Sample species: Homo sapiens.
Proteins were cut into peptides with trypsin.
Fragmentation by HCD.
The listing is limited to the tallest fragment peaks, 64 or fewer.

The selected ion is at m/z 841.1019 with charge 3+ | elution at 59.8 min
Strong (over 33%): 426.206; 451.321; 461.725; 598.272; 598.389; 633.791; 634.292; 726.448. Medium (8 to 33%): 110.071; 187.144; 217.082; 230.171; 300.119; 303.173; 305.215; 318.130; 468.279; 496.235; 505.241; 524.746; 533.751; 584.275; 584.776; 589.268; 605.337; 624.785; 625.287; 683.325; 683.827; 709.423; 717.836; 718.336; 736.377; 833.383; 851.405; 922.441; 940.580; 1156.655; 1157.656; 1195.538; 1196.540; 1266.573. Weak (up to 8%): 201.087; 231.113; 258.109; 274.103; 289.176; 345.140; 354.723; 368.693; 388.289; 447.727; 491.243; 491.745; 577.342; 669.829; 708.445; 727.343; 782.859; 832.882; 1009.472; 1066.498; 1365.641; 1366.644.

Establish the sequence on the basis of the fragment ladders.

Precursor: m/z 841.1019; charge: 3+; neutral mass: 2520.284 Da.

y series read C-terminus first; origin at water plus a proton (19.018):
y1 451.321: +432.303 = K(+304.21)
y2 598.389: +147.068 = F
y3 726.448: +128.059 = Q
y5 940.580: +214.132 = tentatively L/I + T, order unknown
y7 1156.655: +216.075 = tentatively D + T, or E + S, order unknown
From the last y ion to the whole peptide (MH+): 1364.64 = unidentified residues

Series: b; read from: N-terminus; start: a proton (1.007):
b1 468.279: +467.272 = Y with the terminal +304.21
b2 605.337: +137.058 = H
b3 736.377: +131.040 = M
b4 851.405: +115.028 = D
b5 922.441: +71.036 = A
b6 1009.472: +87.031 = S
b7 1066.498: +57.026 = G
b8 1195.538: +129.040 = E
b9 1266.573: +71.035 = A
b10 1365.641: +99.068 = V

Partial sequence: [TMTpro]-YHMDASGEAV(216.075 Da)(214.132 Da)QFK[TMTpro].

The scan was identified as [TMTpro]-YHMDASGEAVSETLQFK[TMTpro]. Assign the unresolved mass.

216.075: SE, 216.075 by calculation
214.132: TL, 214.132 by calculation
The peptide's calculated mass is 2520.282 Da.

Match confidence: 0.99
Interpreted peaks: 110.071 -> imm H; 201.087 -> int EA; 217.082 -> int SE; 258.109 -> int GEA; 274.103 -> int DAS; 300.119 -> int SET-18; 303.173 -> b2^2; 305.215 -> tag ion; 318.130 -> int SET; 345.140 -> int ASGE; 368.693 -> b3^2; 426.206 -> b4^2; 451.321 -> y1; 461.725 -> b5^2; 468.279 -> b1; 496.235 -> b6-18^2; 505.241 -> b6^2; 524.746 -> b7-18^2; 533.751 -> b7^2; 577.342 -> a2; 589.268 -> b8-18^2; 598.272 -> b8^2; 598.389 -> y2; 605.337 -> b2; 624.785 -> b9-18^2; 625.287 -> b9-18^2 iso1; 633.791 -> b9^2; 634.292 -> b9^2 iso1; 683.325 -> b10^2; 683.827 -> b10^2 iso1; 709.423 -> y3-17; 717.836 -> b11-18^2; 718.336 -> b11-18^2 iso1; 726.448 -> y3; 736.377 -> b3; 832.882 -> b13-18^2; 833.383 -> b13-18^2 iso1; 851.405 -> b4; 922.441 -> b5; 940.580 -> y5; 1009.472 -> b6; 1066.498 -> b7; 1156.655 -> y7; 1157.656 -> y7 iso1; 1195.538 -> b8; 1196.540 -> b8 iso1; 1266.573 -> b9; 1365.641 -> b10; 1366.644 -> b10 iso1